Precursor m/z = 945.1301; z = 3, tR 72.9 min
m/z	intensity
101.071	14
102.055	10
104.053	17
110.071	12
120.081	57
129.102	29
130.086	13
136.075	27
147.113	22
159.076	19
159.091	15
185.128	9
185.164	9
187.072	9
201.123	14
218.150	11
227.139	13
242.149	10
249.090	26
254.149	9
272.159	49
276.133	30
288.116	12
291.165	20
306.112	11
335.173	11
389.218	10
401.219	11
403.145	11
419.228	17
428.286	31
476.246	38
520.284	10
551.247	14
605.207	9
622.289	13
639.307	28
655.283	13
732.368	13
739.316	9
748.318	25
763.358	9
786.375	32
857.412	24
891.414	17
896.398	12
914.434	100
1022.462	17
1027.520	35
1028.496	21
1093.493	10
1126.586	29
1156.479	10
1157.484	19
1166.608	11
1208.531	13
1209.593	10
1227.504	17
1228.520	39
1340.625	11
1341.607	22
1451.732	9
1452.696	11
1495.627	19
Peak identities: 147.113 y1 +K | 291.165 y3 +GS | 419.228 y4 +Q | 476.246 y5 +G | 639.307 y6 +Y | 786.375 y7 +F | 857.412 y8 +A | 914.434 y9 +G | 1027.520 y10 +L | 1126.586 y11 +V | 520.284 b4 | 763.358 b6 +NE | 891.414 b8 +GA | 1022.462 b9 +M | 1093.493 b10 +A | 1208.531 b11 +D | 655.283 b12²⁺ +T | 1495.627 b14 +AD | 748.318 b14²⁺ | 129.102 y1-H2O | 130.086 y1-NH3 | 401.219 y4-H2O | 622.289 y6-NH3 | 739.316 b14-H2O²⁺ | 159.076 int(EG-CO) | 187.072 int(EG) | 242.149 int(LGA) | 276.133 int(GAF) | 288.116 int(ADT) | 389.218 int(LGAF) | 403.145 int(DTAD) | 101.071 immonium Q | 102.055 immonium E | 104.053 immonium M | 120.081 immonium F | 136.075 immonium Y
Potential peptides: {"KDYLNEGAMADTADLVVLGAFYGQGSK": "confident"}
Theoretical neutral mass: 2832.3640 Da; Precursor mass error: +1.6 ppm; Bond coverage: 18 of 26; Organism: Homo sapiens; Measured neutral mass: 2832.368 Da; Order not shown by the fragments: K1-L4, N5-E6, G7-A8, A13-D14, L15-V16, G25-S26

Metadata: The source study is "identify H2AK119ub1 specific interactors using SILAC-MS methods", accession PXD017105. Sample source (organism): Homo sapiens. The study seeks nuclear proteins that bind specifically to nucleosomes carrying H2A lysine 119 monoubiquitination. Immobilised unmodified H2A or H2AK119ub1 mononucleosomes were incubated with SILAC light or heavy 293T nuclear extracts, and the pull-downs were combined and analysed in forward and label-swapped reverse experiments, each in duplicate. Sample conditions: strain: HEK293T; material: nuclear extract pull-down; extract: mononucleosome pull-down, in-gel digest; bait: H2AK119ub1 mononucleosome and unmodified H2A mononucleosome mixed. The protease here was trypsin. Recorded with HCD fragmentation (instrument: Q Exactive).